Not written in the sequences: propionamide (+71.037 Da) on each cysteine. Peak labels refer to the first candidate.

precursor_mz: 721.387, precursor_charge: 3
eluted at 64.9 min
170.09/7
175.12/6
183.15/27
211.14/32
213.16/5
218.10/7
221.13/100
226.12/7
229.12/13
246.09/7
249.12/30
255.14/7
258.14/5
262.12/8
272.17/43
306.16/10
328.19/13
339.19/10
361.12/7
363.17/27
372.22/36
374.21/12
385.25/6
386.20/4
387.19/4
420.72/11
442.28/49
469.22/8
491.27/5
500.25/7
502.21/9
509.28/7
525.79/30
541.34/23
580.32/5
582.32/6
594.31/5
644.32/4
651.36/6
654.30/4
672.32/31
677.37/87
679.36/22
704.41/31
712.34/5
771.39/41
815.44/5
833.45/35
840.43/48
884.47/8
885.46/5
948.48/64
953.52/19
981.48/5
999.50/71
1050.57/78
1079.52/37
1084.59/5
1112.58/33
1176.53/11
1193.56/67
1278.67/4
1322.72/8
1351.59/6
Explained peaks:
mz,ion
183.15,int LP-CO
211.14,int LP
213.16,int IV
226.12,int PQ
229.12,int LD
255.14,y(4)++
258.14,b(2)
306.16,int PAH
328.19,int VLD
339.19,y(6)++
372.22,y(3)
374.21,int PLY
386.20,b(7)++
387.19,b(3)
420.72,y(7)++
469.22,int YPAH
491.27,y(4)-H2O
500.25,b(9)++
502.21,b(4)
509.28,y(4)
525.79,y(9)++
580.32,y(5)
644.32,a(6)
654.30,b(6)-H2O
672.32,b(6)
677.37,y(6)
679.36,int PLYPAH
771.39,b(7)
840.43,y(7)
884.47,b(8)
953.52,y(8)
981.48,b(9)-H2O
999.50,b(9)
1050.57,y(9)
1084.59,a(10)
1112.58,b(10)
1278.67,y(11)
1322.72,b(12)
Proposed peptides:
* KEEDGIVLDLPLYPAHPQK	near certain, 99%
PTMs: none
Calculated mass: 2161.1419 Da
Backbone bonds with an ion: 14 of 18
Source protein: Phenazine biosynthesis-like domain-containing protein (PBLD, Q2HJF4)
Taxon: Bos taurus
Observed mass: 2161.139 Da

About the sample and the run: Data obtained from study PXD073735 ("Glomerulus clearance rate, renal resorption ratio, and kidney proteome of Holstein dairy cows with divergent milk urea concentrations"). The biological source of the sample is Bos taurus. Digestion protease: trypsin. Instrument used: Q Exactive HF.